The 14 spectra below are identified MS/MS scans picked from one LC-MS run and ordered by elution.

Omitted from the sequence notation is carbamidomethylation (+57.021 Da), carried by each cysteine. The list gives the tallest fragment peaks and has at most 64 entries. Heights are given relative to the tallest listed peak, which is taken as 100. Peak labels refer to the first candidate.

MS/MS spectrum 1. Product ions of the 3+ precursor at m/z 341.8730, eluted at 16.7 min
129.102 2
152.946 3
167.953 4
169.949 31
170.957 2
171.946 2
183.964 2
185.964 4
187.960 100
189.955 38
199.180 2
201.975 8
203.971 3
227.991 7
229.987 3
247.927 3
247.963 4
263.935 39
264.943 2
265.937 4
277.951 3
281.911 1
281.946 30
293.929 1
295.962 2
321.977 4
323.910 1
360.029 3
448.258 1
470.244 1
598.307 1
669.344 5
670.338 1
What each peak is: 470.244 y4, 598.307 y5, 669.344 y6, 448.258 y8²⁺
Ranking:
  KLIAQGRHT (prob. 90%)
Molecular formula: C44H78N16O12
Species: Homo sapiens

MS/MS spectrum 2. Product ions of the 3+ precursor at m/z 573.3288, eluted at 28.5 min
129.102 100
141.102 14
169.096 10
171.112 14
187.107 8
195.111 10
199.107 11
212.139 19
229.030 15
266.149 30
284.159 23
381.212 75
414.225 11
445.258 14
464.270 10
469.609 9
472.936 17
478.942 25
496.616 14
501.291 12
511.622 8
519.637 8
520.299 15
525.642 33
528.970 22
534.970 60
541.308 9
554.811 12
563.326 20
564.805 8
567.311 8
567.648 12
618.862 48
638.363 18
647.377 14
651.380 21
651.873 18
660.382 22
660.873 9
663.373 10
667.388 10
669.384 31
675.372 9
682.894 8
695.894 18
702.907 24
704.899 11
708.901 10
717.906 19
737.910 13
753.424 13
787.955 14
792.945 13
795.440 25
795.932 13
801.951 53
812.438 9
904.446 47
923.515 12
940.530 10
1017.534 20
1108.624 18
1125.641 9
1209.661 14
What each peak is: 187.107 y2, 284.159 y3, 381.212 y4, 667.388 y13²⁺, 702.907 y14²⁺, 511.622 y15³⁺, 795.440 y16²⁺, 414.225 b8²⁺, 940.530 b9, 1108.624 b11, 554.811 b11²⁺, 618.862 b12²⁺, 669.384 b13²⁺, 717.906 b14²⁺, 801.951 b16²⁺, 266.149 y3-H2O, 663.373 y7-H2O, 169.096 b2-NH3, 923.515 b9-NH3, 660.382 b13-H2O²⁺, 660.873 b13-NH3²⁺, 708.901 b14-H2O²⁺, 792.945 b16-H2O²⁺, 567.648 parent-NH3³⁺
Ranking:
  KGQANATRIPAKTPPAP (prob. 99%)
Molecular formula: C75H128N24O22
Species: Homo sapiens

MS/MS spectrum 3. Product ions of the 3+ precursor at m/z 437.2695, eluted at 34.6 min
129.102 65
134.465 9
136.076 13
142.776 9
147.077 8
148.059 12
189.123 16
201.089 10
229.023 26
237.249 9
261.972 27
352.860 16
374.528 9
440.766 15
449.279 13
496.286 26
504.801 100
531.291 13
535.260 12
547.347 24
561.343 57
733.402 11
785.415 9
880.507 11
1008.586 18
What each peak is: 189.123 y2, 129.102 b2²⁺, 1008.586 b9, 504.801 b9²⁺, 561.343 b10²⁺, 496.286 b9-NH3²⁺
Ranking:
  KKAGRIPEQILG (prob. 90%)
Molecular formula: C58H104N18O16
Species: Homo sapiens

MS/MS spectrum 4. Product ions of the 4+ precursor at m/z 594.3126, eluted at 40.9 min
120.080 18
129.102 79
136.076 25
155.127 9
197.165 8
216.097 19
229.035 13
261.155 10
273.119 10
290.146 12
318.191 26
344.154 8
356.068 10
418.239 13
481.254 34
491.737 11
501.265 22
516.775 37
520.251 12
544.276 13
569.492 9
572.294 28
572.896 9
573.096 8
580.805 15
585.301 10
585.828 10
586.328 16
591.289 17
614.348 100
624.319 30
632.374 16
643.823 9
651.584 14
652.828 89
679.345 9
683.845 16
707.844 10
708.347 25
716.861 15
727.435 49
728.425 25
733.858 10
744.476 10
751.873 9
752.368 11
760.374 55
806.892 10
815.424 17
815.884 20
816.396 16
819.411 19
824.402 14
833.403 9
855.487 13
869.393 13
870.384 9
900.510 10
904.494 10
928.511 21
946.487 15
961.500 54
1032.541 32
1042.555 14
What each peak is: 290.146 y2, 418.239 y3, 632.374 y5, 904.494 y8, 961.500 y9, 481.254 y9²⁺, 1032.541 y10, 516.775 y10²⁺, 580.805 y11²⁺, 624.319 y12²⁺, 652.828 y13²⁺, 716.861 y14²⁺, 760.374 y15²⁺, 824.402 y16²⁺, 501.265 b5, 614.348 b6, 727.435 b7, 855.487 b8, 273.119 y2-NH3, 572.294 y11-NH3²⁺, 643.823 y13-H2O²⁺, 707.844 y14-H2O²⁺, 708.347 y14-NH3²⁺, 751.873 y15-NH3²⁺, 815.884 y16-NH3²⁺, 216.097 internal-QS, 344.154 internal-QSQ, 752.368 y15-NH3²⁺ isotope
Ranking:
  KTAAELLQSQGSQAGGSQTLKRD (prob. 99%)
Molecular formula: C97H168N32O37
Species: Homo sapiens

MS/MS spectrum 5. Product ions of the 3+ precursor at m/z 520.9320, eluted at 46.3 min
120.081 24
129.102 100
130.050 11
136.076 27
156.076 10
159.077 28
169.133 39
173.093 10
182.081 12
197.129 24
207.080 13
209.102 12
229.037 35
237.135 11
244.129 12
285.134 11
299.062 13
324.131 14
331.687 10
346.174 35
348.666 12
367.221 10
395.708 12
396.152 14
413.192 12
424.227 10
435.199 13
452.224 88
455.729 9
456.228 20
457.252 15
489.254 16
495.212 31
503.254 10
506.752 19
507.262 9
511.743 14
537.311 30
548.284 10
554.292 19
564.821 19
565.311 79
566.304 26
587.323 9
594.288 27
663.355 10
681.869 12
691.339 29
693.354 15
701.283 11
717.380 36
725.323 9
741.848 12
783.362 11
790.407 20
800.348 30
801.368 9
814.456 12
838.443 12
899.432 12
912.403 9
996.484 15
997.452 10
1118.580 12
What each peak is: 207.080 y2, 701.283 y6, 800.348 y7, 899.432 y8, 996.484 y9, 244.129 b2, 452.224 b4, 565.311 b5, 331.687 b6²⁺, 1118.580 b10, 435.199 b4-NH3, 548.284 b5-NH3, 537.311 a5, 324.131 internal-DAH, 396.152 internal-EEH, 691.339 internal-PVVEEH
Ranking:
  KDAHIPVVEEHVMG (prob. 99%)
Molecular formula: C68H109N19O21S
Species: Homo sapiens

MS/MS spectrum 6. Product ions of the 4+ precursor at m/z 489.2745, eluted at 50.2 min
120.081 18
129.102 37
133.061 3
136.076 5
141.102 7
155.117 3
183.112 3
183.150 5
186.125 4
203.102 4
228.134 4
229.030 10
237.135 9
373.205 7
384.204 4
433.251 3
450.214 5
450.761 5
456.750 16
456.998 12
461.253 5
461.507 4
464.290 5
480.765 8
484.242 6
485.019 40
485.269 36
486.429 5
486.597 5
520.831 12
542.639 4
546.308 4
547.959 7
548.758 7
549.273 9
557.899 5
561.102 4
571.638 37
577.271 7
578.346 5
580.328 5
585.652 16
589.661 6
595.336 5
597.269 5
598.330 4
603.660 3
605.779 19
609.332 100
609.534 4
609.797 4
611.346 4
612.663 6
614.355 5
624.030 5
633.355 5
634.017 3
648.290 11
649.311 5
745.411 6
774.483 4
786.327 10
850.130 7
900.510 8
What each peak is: 464.290 y7²⁺, 520.831 y8²⁺, 578.346 y9²⁺, 542.639 y13³⁺, 585.652 y14³⁺, 609.332 y15³⁺, 183.112 b2-NH3, 485.019 parent-NH3⁴⁺, 485.269 parent-NH3⁴⁺ isotope
Ranking:
  KAERENADIIREQIRL (prob. 90%)
Molecular formula: C82H144N28O27

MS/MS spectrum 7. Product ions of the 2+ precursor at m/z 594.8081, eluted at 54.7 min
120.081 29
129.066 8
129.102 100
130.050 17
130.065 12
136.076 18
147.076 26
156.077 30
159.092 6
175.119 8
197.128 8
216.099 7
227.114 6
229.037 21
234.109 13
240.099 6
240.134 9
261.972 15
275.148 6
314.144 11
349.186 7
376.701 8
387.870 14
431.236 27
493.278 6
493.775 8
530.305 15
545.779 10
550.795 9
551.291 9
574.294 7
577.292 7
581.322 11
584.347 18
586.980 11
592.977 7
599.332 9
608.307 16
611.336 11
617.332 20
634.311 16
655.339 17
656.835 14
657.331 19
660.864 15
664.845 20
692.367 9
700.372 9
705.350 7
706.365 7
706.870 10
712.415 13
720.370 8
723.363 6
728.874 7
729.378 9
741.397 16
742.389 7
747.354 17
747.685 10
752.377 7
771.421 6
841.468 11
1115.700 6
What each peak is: 147.076 y1, 234.109 y2, 599.332 b5, 712.415 b6, 841.468 b7, 129.066 y1-H2O, 130.050 y1-NH3, 216.099 y2-H2O, 581.322 b5-H2O
Ranking:
  KLIDELENSQ (prob. 90%)
Molecular formula: C50H85N13O20

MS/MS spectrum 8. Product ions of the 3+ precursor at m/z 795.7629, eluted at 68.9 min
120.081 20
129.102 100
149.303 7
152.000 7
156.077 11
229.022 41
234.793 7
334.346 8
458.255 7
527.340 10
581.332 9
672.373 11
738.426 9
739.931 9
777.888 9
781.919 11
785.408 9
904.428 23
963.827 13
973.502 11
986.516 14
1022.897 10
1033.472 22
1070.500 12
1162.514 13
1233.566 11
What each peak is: 904.428 y7, 1033.472 y8, 1162.514 y9, 527.340 b9²⁺, 129.102 y1-H2O
Ranking:
  KLLIQKLTDVAEECQNNQLK (prob. 90%)
Molecular formula: C102H177N29O34S
Species: Homo sapiens

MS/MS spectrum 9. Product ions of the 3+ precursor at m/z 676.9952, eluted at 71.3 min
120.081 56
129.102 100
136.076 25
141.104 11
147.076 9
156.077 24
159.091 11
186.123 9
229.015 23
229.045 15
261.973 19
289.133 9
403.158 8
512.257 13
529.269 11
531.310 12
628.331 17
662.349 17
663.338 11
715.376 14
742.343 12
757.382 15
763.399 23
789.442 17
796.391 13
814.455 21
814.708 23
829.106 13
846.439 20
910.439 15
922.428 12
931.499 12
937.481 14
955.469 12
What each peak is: 531.310 y5, 662.349 y6, 763.399 y7, 910.439 y8, 529.269 b5, 628.331 b6, 757.382 b7, 129.102 y1-H2O, 846.439 y8-CH4SO, 742.343 y13-NH3²⁺, 120.081 immonium F
Ranking:
  KNATNVEQSFM[+15.9949]TMAAEIK (prob. 90%)
Molecular formula: C85H141N23O30S2
Species: Homo sapiens

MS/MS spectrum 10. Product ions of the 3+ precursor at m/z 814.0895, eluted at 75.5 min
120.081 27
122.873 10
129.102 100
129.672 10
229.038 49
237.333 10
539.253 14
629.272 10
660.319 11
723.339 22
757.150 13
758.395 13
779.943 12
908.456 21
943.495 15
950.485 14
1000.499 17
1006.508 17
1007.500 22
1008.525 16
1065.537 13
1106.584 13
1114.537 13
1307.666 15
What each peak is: 539.253 y4, 723.339 y6, 908.456 y8, 1006.508 b9, 758.395 b14-NH3²⁺, 120.081 immonium F
Ranking:
  KALEYACGIKAEVVGKPSPEFF (prob. 90%)
Molecular formula: C113H174N26O32S
Species: Homo sapiens

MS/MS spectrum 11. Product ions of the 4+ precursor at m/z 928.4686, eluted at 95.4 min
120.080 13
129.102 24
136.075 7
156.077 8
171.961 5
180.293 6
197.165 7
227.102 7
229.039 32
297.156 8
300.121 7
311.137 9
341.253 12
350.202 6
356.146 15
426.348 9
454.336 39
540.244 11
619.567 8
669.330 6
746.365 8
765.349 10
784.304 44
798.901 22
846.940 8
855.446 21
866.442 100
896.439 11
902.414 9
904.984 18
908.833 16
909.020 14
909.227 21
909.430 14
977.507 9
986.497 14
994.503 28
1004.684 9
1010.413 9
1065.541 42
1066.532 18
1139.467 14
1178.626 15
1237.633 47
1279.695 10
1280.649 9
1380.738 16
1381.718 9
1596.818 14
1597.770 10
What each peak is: 156.077 y1, 866.442 y7, 994.503 y8, 1065.541 y9, 1178.626 y10, 1279.695 y11, 1380.738 y12, 1596.818 y14, 798.901 y14²⁺, 855.446 y15²⁺, 904.984 y16²⁺, 986.497 y17²⁺, 896.439 y31⁴⁺, 341.253 b3, 454.336 b4, 1237.633 b11, 846.940 y15-NH3²⁺, 977.507 y17-H2O²⁺, 227.102 internal-PE, 297.156 internal-PAQ, 311.137 internal-FY, 356.146 internal-PEE, 540.244 internal-PAQDQ, 765.349 internal-PEEFYV, 120.080 immonium F, 136.075 immonium Y
Ranking:
  KVLLPAQDQEDPEEFYVLSETTLAQPQSLERH (prob. 90%)
Molecular formula: C164H256N42O56
Species: Homo sapiens

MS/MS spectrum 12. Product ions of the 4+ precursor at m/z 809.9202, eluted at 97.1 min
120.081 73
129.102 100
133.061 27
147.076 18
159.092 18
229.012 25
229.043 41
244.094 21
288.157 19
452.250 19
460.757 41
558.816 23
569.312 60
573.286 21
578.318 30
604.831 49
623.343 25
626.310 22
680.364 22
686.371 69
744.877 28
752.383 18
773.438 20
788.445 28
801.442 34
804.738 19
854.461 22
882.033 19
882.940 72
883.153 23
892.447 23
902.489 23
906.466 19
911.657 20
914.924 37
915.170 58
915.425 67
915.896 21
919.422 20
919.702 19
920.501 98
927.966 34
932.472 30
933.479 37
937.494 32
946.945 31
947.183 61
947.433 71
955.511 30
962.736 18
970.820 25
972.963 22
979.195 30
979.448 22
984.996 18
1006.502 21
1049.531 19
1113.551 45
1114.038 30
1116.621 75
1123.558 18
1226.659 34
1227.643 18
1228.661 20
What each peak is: 147.076 y1, 920.501 y8, 460.757 y8²⁺, 1116.621 y10, 558.816 y10²⁺, 680.364 y13²⁺, 744.877 y14²⁺, 882.940 y16²⁺, 932.472 y17²⁺, 573.286 b5, 686.371 b6, 854.461 b8, 955.511 b9, 578.318 b11²⁺, 1226.659 b12, 452.250 y8-NH3²⁺, 937.494 b9-H2O, 569.312 b11-H2O²⁺, 604.831 b12-H2O²⁺, 801.442 b15-H2O²⁺, 244.094 internal-DGA, 120.081 immonium F
Ranking:
  KSEVEIPATVTAFVFEEDGAPVPALRQHAQ (prob. 90%)
Molecular formula: C145H226N38O46
Species: Homo sapiens

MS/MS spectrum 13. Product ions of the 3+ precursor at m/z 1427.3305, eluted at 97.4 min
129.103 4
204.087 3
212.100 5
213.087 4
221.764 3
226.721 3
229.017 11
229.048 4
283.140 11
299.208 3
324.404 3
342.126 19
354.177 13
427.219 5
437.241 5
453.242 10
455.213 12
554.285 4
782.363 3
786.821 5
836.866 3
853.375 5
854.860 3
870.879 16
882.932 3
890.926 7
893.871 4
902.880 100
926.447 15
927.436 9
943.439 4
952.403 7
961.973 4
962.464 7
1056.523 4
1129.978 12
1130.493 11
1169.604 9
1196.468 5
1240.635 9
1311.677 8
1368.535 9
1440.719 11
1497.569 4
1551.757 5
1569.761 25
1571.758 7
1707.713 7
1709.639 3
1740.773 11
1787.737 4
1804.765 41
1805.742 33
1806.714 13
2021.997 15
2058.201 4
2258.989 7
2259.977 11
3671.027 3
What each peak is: 952.403 y8, 1196.468 y10, 1368.535 y12, 1497.569 y13, 1707.713 y15, 1804.765 y16, 902.880 y16²⁺, 2258.989 y20, 1129.978 y20²⁺, 299.208 b3, 1169.604 b11, 1240.635 b12, 1311.677 b13, 1440.719 b14, 1569.761 b15, 890.926 b17²⁺, 926.447 b18²⁺, 961.973 b19²⁺, 2021.997 b20, 1787.737 y16-NH3, 870.879 y16-CH4SO²⁺, 893.871 y16-H2O²⁺, 1551.757 b15-H2O, 213.087 internal-PD, 283.140 internal-PNA, 342.126 internal-PDE, 354.177 internal-PNAA, 437.241 internal-EIPP, 453.242 internal-PNAAV, 455.213 internal-PDEI, 2259.977 y20 isotope
Ranking:
  KLGLGIDEDEVAAEEPNAAVPDEIPPLEGDEDASRM[+15.9949]EEVD (prob. 90%)
Molecular formula: C179H283N45O74S
Species: Homo sapiens

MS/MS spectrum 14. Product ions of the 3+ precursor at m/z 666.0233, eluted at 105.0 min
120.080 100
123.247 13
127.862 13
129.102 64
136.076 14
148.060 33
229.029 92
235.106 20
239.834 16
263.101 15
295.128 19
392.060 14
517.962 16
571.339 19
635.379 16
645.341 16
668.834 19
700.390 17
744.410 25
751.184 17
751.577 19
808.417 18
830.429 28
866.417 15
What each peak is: 148.060 y1, 295.128 y2, 571.339 b10²⁺, 635.379 b11²⁺, 744.410 b13²⁺, 700.390 b12-NH3²⁺, 120.080 immonium F
Ranking:
  KTKALLQMVQQFAVDFE (prob. 90%)
Molecular formula: C91H146N22O26S

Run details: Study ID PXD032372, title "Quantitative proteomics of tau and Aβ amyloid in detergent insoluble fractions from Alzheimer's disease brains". In terms of species, the sample is from Homo sapiens. Conditions of this sample: material: frontal cortex; clinical group: Alzheimer's disease. The digest was prepared with Lys-N. Instrument = Orbitrap Eclipse; fragmentation = HCD.